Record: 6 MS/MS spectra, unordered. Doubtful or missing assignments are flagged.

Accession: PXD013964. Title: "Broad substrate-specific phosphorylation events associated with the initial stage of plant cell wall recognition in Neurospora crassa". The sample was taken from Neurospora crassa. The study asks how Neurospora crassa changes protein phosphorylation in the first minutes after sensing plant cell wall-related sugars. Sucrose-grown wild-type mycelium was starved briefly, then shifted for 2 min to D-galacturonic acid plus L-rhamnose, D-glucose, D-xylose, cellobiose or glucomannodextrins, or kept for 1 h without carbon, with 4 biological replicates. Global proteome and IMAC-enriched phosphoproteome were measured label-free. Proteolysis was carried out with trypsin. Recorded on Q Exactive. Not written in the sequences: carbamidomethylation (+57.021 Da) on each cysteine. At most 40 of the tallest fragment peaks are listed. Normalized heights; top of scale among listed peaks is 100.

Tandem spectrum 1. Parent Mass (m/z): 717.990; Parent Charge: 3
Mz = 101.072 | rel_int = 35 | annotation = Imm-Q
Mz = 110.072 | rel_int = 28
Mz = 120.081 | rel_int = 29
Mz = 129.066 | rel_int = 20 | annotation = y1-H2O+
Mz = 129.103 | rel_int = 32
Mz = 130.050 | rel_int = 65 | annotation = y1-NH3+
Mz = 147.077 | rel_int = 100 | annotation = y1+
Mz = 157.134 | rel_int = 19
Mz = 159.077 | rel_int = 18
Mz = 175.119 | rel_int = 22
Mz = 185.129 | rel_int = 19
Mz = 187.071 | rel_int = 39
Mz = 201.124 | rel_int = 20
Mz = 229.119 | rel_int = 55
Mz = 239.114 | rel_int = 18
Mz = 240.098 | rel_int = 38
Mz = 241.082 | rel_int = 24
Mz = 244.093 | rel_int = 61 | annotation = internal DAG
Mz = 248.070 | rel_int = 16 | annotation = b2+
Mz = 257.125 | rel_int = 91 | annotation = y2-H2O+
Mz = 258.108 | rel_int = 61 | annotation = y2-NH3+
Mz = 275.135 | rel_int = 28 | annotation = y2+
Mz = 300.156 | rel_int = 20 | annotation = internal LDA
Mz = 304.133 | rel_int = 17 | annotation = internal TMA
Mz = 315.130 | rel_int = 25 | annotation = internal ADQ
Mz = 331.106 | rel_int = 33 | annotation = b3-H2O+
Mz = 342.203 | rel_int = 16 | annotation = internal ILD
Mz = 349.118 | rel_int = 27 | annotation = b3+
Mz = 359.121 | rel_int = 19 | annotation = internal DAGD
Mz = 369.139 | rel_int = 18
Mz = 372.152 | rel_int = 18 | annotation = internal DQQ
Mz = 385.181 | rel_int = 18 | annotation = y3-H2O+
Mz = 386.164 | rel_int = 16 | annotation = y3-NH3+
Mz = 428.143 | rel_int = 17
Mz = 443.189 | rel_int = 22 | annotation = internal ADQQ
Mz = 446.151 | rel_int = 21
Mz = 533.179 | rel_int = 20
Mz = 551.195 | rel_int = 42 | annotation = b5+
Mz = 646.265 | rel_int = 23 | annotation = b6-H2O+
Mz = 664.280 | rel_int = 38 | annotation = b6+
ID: CSTMAILDAGDSDILADQQQ
Conf.: fairly high
Could also be: none
Observed mass: 2150.948 Da
Stretches of unproven order: C1-S2, M4-A5, L7-Q18

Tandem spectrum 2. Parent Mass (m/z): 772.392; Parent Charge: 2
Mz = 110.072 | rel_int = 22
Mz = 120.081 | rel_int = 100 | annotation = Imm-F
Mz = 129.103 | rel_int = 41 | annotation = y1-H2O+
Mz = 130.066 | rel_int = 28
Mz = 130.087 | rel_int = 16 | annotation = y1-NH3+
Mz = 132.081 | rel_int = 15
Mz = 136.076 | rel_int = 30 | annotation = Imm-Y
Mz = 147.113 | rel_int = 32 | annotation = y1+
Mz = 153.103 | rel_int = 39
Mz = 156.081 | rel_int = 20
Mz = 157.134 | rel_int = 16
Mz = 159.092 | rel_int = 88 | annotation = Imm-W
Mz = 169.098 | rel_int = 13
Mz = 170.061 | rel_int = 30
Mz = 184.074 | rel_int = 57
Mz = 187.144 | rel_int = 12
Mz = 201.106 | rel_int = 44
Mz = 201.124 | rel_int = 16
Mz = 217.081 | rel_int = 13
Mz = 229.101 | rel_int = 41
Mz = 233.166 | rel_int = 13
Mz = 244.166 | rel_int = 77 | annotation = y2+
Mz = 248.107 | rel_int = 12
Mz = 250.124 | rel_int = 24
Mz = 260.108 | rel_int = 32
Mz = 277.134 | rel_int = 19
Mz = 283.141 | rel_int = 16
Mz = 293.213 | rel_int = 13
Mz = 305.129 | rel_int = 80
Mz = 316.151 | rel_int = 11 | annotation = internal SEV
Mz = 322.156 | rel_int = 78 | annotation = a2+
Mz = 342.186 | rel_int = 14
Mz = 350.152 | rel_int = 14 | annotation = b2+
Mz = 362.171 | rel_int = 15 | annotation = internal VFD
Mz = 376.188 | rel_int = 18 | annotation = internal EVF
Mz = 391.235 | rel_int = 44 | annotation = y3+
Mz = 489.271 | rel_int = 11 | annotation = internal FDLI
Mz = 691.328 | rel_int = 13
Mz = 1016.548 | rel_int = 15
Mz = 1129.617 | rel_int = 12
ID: WYSEVFDLIFPK
Conf.: fairly high
Could also be: none
Observed mass: 1542.769 Da
Stretches of unproven order: W1-Y2, S3-I9

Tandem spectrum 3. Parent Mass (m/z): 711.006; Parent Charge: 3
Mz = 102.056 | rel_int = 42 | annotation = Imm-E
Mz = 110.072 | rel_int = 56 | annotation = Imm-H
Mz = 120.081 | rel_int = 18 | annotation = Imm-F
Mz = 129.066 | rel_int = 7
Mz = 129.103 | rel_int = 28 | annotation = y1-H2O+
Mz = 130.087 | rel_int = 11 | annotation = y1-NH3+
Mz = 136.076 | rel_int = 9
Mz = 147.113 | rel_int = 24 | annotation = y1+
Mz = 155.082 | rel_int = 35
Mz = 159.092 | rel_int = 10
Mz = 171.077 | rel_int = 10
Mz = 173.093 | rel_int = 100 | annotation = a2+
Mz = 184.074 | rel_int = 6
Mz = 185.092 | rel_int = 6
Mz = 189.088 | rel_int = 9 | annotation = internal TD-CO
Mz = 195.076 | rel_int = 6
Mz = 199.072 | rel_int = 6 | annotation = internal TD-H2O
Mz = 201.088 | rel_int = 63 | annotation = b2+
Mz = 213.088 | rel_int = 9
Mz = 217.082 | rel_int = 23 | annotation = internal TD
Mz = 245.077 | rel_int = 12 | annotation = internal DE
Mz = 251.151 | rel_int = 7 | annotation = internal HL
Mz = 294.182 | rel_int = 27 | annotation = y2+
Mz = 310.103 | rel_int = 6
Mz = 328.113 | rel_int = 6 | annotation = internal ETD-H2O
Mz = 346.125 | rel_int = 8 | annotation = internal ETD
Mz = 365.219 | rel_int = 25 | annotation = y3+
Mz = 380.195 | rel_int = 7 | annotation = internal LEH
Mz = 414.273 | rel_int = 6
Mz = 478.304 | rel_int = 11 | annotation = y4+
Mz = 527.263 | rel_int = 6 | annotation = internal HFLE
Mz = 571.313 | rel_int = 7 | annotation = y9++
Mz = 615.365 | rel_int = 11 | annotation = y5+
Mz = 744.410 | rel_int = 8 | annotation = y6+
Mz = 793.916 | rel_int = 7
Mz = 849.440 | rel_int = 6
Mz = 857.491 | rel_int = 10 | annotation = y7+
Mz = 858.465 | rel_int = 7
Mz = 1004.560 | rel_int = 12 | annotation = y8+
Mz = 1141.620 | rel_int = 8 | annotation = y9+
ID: AETDETNGTAHFLEHLAFK
Conf.: high
Could also be: none
Observed mass: 2129.996 Da
Stretches of unproven order: A1-E2, T3-A10

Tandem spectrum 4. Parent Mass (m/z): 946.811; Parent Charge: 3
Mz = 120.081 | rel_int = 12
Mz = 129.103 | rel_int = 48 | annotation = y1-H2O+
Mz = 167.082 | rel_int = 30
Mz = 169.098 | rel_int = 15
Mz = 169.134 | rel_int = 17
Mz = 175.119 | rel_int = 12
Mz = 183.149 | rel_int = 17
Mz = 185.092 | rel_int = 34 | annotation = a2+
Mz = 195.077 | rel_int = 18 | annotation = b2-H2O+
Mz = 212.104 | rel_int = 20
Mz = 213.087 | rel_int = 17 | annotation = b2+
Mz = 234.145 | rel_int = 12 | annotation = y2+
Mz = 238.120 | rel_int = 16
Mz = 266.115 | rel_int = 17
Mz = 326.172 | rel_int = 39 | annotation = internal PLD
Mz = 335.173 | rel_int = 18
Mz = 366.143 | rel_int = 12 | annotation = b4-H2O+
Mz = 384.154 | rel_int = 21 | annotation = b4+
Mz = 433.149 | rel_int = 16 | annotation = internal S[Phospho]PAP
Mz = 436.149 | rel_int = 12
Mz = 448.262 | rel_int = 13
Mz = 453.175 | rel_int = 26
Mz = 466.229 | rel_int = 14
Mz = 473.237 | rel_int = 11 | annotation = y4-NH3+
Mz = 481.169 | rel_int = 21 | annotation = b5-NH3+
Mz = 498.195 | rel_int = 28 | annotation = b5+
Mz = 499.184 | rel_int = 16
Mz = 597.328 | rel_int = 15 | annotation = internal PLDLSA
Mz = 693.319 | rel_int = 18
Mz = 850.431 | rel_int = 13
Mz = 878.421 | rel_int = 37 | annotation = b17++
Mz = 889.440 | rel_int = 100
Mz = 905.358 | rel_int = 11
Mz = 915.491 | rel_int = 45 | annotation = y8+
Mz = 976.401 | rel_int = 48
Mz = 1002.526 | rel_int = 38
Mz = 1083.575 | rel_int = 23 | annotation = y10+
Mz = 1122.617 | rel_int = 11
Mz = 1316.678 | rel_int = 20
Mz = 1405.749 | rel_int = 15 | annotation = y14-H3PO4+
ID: DPNGNPLDLSAIKGPVS[Phospho]PAPSIQQQSK
Conf.: fairly high
Could also be: none
Observed mass: 2837.411 Da
Stretches of unproven order: D1-P2, N3-G4, P6-S17, P18-A19, P20-Q25, S26-K27

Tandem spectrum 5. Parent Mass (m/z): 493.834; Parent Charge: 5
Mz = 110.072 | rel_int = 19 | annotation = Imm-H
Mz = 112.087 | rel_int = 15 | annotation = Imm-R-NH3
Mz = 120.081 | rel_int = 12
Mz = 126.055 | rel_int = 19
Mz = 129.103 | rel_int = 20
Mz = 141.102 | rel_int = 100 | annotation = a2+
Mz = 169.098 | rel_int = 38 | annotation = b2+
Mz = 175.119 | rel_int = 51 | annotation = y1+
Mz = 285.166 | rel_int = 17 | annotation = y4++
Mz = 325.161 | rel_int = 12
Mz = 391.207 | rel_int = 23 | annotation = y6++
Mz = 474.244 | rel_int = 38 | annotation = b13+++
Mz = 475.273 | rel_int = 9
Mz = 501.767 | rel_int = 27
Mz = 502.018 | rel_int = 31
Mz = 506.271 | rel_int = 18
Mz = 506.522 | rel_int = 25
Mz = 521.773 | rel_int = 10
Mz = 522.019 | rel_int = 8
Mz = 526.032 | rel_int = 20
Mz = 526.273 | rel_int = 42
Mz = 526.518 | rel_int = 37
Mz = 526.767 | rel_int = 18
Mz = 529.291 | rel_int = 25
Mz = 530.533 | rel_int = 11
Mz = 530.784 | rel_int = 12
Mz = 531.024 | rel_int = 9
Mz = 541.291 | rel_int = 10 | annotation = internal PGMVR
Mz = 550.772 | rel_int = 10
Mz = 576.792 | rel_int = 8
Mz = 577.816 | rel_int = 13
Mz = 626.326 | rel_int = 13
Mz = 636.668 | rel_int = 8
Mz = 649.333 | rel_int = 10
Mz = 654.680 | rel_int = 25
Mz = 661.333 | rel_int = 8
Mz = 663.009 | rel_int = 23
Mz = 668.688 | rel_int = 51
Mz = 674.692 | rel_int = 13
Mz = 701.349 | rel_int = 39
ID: APPPGMVRPPPRS[Phospho]PS[Phospho]PDRTHR
Conf.: fairly high
Could also be: none
Observed mass: 2464.134 Da
Stretches of unproven order: A1-P2, P3-S13, P14-S15, P16-D17, R18-H20

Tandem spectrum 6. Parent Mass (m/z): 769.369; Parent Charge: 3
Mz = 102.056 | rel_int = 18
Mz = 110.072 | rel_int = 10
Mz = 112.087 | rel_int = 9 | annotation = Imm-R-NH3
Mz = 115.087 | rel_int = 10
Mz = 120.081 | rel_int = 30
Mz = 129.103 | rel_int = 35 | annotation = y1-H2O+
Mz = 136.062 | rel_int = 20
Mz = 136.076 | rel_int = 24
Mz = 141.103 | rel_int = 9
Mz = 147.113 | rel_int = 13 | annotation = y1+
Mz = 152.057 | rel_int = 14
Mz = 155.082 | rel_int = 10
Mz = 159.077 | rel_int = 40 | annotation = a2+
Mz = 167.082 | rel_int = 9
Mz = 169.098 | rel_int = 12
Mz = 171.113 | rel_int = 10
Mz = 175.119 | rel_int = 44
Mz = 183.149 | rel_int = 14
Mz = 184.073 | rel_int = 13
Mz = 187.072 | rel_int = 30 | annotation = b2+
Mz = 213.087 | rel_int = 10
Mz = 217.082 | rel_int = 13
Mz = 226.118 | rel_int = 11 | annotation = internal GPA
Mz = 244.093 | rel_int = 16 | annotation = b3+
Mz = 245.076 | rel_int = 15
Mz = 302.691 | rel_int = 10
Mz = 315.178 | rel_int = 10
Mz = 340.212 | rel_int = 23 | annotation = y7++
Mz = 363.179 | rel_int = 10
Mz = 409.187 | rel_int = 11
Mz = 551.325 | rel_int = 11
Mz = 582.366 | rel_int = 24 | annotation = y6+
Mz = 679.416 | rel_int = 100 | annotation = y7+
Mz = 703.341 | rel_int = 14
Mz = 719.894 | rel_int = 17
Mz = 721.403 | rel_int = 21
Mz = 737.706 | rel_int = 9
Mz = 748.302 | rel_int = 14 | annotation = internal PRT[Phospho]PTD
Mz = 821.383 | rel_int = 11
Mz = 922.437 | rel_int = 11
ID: DAGSGS[Phospho]LPRT[Phospho]PTDLVPPGPALK
Conf.: very low
Could also be: DAGSGSLPRT[Phospho]PT[Phospho]DLVPPGPALK [very low]; DAGS[Phospho]GSLPRT[Phospho]PTDLVPPGPALK [very low]; DAGSGS[Phospho]LPRTPT[Phospho]DLVPPGPALK [very low]
Positional isomers that this scan does not fully resolve.
Observed mass: 2305.085 Da